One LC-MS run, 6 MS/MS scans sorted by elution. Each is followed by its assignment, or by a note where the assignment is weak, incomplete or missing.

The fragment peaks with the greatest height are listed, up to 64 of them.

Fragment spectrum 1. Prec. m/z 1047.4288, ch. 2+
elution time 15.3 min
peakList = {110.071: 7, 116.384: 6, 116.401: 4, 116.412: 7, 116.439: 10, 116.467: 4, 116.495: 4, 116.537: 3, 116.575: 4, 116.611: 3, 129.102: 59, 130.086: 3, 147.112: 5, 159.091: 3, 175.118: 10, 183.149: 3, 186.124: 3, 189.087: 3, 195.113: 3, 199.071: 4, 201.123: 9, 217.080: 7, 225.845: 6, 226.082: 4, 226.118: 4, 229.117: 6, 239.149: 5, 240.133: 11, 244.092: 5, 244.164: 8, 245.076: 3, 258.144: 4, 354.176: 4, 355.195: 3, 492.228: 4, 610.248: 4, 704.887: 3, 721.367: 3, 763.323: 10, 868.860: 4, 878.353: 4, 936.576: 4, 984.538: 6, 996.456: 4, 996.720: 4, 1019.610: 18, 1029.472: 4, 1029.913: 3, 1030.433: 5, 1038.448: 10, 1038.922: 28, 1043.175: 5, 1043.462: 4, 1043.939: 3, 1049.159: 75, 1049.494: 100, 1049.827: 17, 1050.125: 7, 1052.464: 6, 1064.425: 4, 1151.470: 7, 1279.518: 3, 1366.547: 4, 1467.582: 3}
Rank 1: QKD[-18.0106]GTDTSQSGEDGGC[+57.0215]WQR
Match confidence: 45%
Alternative assignments: QKDGTD[-18.0106]TSQSGEDGGC[+57.0215]WQR (prob. 25%); QKDGT[-18.0106]DTSQSGEDGGC[+57.0215]WQR (prob. 20%)
These differ only in where the modification sits.
Assignments under the best match:
- 175.118: y(1)
- 763.323: y(6)
- 878.353: y(7)
- 1064.425: y(9)
- 1151.470: y(10)
- 1279.518: y(11)
- 1366.547: y(12)
- 1467.582: y(13)
- 354.176: b(3)
- 1030.433: b(10)
- 239.149: b(2)-H2O
- 240.133: b(2)-NH3
- 610.248: b(6)-NH3
- 1038.448: precursor-H2O^2
- 1038.922: precursor-NH3^2
- 159.091: W immonium

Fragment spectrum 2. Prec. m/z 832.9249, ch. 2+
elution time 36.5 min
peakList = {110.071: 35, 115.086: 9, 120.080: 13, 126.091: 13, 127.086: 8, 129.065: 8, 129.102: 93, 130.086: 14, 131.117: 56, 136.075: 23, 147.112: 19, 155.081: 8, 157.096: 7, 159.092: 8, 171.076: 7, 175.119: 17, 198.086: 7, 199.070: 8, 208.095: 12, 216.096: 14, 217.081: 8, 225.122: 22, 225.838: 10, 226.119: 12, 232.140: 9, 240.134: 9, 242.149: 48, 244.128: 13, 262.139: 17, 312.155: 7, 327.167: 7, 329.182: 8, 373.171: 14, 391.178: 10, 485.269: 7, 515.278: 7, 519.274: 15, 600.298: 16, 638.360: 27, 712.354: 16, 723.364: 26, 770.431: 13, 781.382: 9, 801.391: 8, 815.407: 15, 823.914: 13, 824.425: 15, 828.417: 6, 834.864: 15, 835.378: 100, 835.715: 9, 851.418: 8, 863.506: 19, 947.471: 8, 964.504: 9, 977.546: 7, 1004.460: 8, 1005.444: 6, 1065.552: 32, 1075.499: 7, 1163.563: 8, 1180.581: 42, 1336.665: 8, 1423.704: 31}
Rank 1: LQSGVN[+0.9840]TLQGFKEDK
Match confidence: 99%
Intensity explained: 52%
Residues the ladder does not order: L1-Q2, G4-V5, G10-F11
Assignments:
- 147.112: y(1)
- 262.139: y(2)
- 391.178: y(3)
- 519.274: y(4)
- 723.364: y(6)
- 851.418: y(7)
- 964.504: y(8)
- 1065.552: y(9)
- 1180.581: y(10)
- 1336.665: y(12)
- 1423.704: y(13)
- 712.354: y(13)^2
- 242.149: b(2)
- 329.182: b(3)
- 485.269: b(5)
- 600.298: b(6)
- 129.102: y(1)-H2O
- 130.086: y(1)-NH3
- 244.128: y(2)-H2O
- 373.171: y(3)-H2O
- 947.471: y(8)-NH3
- 1163.563: y(10)-NH3
- 225.122: b(2)-NH3
- 312.155: b(3)-NH3
- 823.914: precursor-H2O^2
- 157.096: int. GV
- 198.086: int. QS-H2O
- 199.070: int. N[+0.9840]T-H2O
- 216.096: int. QS
- 217.081: int. N[+0.9840]T
- 120.080: F immonium

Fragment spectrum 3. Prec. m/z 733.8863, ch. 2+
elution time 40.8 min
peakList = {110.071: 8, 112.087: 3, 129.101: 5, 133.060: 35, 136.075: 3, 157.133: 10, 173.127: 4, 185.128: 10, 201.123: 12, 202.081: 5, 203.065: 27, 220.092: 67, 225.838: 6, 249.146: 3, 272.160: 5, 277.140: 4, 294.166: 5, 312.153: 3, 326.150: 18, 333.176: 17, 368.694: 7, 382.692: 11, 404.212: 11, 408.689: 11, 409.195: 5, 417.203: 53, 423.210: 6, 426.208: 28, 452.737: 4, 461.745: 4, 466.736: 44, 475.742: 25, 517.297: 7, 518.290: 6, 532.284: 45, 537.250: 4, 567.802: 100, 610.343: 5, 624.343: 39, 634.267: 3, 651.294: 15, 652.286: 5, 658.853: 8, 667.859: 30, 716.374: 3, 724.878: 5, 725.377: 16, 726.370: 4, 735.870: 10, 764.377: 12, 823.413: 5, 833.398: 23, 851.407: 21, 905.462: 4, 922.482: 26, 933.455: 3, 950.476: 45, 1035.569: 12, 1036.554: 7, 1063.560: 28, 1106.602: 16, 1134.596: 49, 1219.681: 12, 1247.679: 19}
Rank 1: RHENNLSVLAISN
Match confidence: 99%
Intensity explained: 89%
Residues the ladder does not order: R1-H2
Assignments:
- 133.060: y(1)
- 220.092: y(2)
- 333.176: y(3)
- 404.212: y(4)
- 517.297: y(5)
- 294.166: b(2)
- 423.210: b(3)
- 537.250: b(4)
- 651.294: b(5)
- 764.377: b(6)
- 382.692: b(6)^2
- 851.407: b(7)
- 426.208: b(7)^2
- 950.476: b(8)
- 475.742: b(8)^2
- 1063.560: b(9)
- 532.284: b(9)^2
- 1134.596: b(10)
- 567.802: b(10)^2
- 1247.679: b(11)
- 624.343: b(11)^2
- 667.859: b(12)^2
- 202.081: y(2)-H2O
- 203.065: y(2)-NH3
- 277.140: b(2)-NH3
- 634.267: b(5)-NH3
- 833.398: b(7)-H2O
- 417.203: b(7)-H2O^2
- 933.455: b(8)-NH3
- 466.736: b(8)-H2O^2
- 658.853: b(12)-H2O^2
- 823.413: a(7)
- 922.482: a(8)
- 1035.569: a(9)
- 1106.602: a(10)
- 1219.681: a(11)
- 724.878: precursor-H2O^2
- 725.377: precursor-NH3^2
- 157.133: int. LA-CO
- 173.127: int. LS-CO
- 185.128: int. LA
- 201.123: int. LS
- 272.160: int. AIS
- 110.071: H immonium
- 112.087: R-NH3 immonium

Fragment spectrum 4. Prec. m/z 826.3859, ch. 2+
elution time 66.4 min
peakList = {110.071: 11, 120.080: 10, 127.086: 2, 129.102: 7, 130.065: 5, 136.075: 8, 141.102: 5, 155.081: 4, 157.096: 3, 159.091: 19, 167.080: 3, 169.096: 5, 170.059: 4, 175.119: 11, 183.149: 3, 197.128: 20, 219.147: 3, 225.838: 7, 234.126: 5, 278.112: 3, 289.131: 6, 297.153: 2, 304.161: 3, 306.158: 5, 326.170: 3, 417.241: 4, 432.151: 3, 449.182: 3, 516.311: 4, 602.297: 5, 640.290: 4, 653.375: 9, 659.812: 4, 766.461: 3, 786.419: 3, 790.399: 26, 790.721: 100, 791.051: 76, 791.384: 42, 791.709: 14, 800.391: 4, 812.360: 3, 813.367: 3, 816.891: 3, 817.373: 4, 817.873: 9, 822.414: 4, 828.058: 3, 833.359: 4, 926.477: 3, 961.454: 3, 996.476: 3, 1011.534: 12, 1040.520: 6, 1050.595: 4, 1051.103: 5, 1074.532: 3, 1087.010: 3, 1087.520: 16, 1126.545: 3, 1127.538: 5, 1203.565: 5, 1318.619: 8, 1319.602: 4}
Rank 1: WFDYNC[+57.0215]IHVIER
Match confidence: 99%
Intensity explained: 22%
Residues the ladder does not order: W1-F2
Assignments:
- 175.119: y(1)
- 304.161: y(2)
- 417.241: y(3)
- 516.311: y(4)
- 653.375: y(5)
- 766.461: y(6)
- 926.477: y(7)
- 1040.520: y(8)
- 602.297: y(9)^2
- 1318.619: y(10)
- 659.812: y(10)^2
- 449.182: b(3)
- 306.158: a(2)
- 817.373: precursor-H2O^2
- 817.873: precursor-NH3^2
- 110.071: H immonium
- 120.080: F immonium
- 136.075: Y immonium
- 159.091: W immonium

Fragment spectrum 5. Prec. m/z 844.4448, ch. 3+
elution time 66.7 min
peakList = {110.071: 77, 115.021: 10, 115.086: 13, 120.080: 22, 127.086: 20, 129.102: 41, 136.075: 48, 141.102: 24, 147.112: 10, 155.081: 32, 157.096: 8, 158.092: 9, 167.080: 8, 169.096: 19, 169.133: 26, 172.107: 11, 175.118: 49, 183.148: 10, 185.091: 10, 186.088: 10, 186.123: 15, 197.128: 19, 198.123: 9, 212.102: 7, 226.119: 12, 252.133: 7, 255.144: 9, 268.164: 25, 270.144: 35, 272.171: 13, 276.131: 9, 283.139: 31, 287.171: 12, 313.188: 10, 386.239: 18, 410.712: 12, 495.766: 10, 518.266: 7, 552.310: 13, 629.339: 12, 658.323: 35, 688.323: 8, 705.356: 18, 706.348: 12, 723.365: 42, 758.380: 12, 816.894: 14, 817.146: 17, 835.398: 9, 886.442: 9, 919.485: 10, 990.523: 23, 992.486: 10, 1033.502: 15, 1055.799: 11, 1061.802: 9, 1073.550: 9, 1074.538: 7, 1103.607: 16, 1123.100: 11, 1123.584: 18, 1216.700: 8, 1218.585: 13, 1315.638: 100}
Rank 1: TK[+57.0215]VSSYPVALIPGQFQEYYKR
Match confidence: 55%
Alternative assignments: [+57.0215]-TKVSSYPVALIPGQFQEYYKR (prob. 15%)
These differ only in where the modification sits.
Assignments under the best match:
- 175.118: y(1)
- 629.339: y(4)
- 758.380: y(5)
- 886.442: y(6)
- 1033.502: y(7)
- 1218.585: y(9)
- 1315.638: y(10)
- 658.323: y(10)^2
- 1073.550: y(18)^2
- 287.171: b(2)
- 386.239: b(3)
- 723.365: b(6)
- 410.712: b(7)^2
- 919.485: b(8)
- 990.523: b(9)
- 495.766: b(9)^2
- 1103.607: b(10)
- 552.310: b(10)^2
- 1216.700: b(11)
- 158.092: y(1)-NH3
- 270.144: b(2)-NH3
- 705.356: b(6)-H2O
- 127.086: int. PG-CO
- 155.081: int. PG
- 169.133: int. PV-CO
- 186.088: int. GQ
- 197.128: int. PV
- 268.164: int. PVA
- 276.131: int. QF
- 283.139: int. PGQ
- 120.080: F immonium
- 136.075: Y immonium

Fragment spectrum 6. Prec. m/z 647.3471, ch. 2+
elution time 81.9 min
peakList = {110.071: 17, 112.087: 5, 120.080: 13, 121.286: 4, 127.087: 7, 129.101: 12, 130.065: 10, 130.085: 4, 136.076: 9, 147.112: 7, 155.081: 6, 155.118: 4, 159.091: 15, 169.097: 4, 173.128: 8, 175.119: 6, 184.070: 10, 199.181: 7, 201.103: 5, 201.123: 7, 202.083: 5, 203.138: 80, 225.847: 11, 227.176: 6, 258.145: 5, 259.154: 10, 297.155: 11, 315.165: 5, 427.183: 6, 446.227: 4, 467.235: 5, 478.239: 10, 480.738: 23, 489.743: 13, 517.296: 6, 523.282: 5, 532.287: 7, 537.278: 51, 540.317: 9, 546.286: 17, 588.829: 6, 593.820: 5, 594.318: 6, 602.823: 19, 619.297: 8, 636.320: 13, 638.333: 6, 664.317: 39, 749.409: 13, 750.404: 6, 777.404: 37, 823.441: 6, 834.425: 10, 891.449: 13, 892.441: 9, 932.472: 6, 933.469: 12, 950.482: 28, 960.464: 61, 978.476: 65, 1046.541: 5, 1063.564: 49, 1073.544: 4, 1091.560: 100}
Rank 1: RFSSWIGGSILA
Match confidence: 99%
Intensity explained: 77%
Residues the ladder does not order: R1-S4
Assignments:
- 203.138: y(2)
- 517.296: y(6)
- 478.239: b(4)
- 664.317: b(5)
- 777.404: b(6)
- 834.425: b(7)
- 891.449: b(8)
- 446.227: b(8)^2
- 978.476: b(9)
- 489.743: b(9)^2
- 1091.560: b(10)
- 546.286: b(10)^2
- 602.823: b(11)^2
- 960.464: b(9)-H2O
- 480.738: b(9)-H2O^2
- 1073.544: b(10)-H2O
- 537.278: b(10)-H2O^2
- 593.820: b(11)-H2O^2
- 594.318: b(11)-NH3^2
- 636.320: a(5)
- 749.409: a(6)
- 950.482: a(9)
- 1063.564: a(10)
- 173.128: int. SI-CO
- 184.070: int. GGS-H2O
- 199.181: int. IL-CO
- 201.123: int. SI
- 202.083: int. GGS
- 227.176: int. IL
- 258.145: int. GSI
- 315.165: int. IGGS
- 112.087: R-NH3 immonium
- 120.080: F immonium
- 159.091: W immonium

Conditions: The sample material stems from Homo sapiens. Structural study of the recombinant 13-subunit human PBAF chromatin remodeling complex bound to an in vitro acetylated nucleosome in the ADP-BeF3 state. Cross-linking mass spectrometry of the PBAF-nucleosome complex supported cryo-EM model building; the three runs are repeat injections of one cross-linked sample. Sample conditions: strain: Expi293F; material: purified recombinant PBAF complex bound to acetylated nucleosome; treatment: DSS cross-linking with ADP-BeF3. Protein cleavage by trypsin. Peptides were fragmented with HCD and the spectra were recorded on Q Exactive.